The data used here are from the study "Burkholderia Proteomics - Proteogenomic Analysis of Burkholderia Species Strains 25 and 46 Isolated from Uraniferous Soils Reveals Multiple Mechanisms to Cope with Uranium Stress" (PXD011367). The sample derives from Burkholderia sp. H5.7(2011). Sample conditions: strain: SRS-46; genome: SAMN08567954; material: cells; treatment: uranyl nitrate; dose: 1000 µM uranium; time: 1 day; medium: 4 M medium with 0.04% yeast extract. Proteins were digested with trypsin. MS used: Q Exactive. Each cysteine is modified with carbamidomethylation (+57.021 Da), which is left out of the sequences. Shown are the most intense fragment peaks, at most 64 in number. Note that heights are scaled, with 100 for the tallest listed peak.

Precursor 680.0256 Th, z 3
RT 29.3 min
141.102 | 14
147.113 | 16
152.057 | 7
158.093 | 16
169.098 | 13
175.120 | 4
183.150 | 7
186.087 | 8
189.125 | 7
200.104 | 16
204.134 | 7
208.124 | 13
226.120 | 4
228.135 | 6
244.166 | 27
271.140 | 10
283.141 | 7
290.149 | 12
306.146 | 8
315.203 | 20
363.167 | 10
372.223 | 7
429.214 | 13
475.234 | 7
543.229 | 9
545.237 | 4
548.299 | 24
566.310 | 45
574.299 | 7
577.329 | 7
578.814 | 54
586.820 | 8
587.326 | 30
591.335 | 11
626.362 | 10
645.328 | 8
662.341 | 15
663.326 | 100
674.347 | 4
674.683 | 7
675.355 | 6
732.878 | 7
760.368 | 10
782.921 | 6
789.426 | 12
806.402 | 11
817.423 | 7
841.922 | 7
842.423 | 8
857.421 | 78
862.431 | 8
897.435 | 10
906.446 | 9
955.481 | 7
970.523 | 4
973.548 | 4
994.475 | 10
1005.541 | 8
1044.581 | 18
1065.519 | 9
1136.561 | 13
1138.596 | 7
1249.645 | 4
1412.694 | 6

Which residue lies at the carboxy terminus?
The residue is lysine (K).

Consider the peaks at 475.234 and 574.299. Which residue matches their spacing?
Taking the difference yields 99.065, in agreement with valine (V), residue mass 99.068.

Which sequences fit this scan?
KVQAAQYIAAHPGEVCPAK - near certain

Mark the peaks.
y1 = 147.113, int(QAA) = 271.140, y3 = 315.203, int(AQY) = 363.167, y8++ = 429.214, y4 = 475.234, y5 = 574.299, b11++ = 591.335, b6 = 626.362, prec-NH3+++ = 674.347, prec-NH3+++ M+1 = 674.683, b14++ = 732.878, y7 = 760.368, b7 = 789.426, y15++ = 806.402, y16++ = 841.922, y16++ M+1 = 842.423, y8 = 857.421, b16++ = 862.431, y17-NH3++ = 897.435, y18++ = 955.481, b9 = 973.548, y9 = 994.475, b10 = 1044.581, y10 = 1065.519, y11 = 1136.561, y12 = 1249.645, y13 = 1412.694

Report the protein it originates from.
Alkyl hydroperoxide reductase C (ahpC, A0A8I1DRX1, Burkholderia cepacia), residues 151 to 169; number of other genes with the same peptide: 5.

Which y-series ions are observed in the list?
y1, y3, y4, y5, y7, y8, y9, y10, y11, y12, y13, y15, y16 and y18.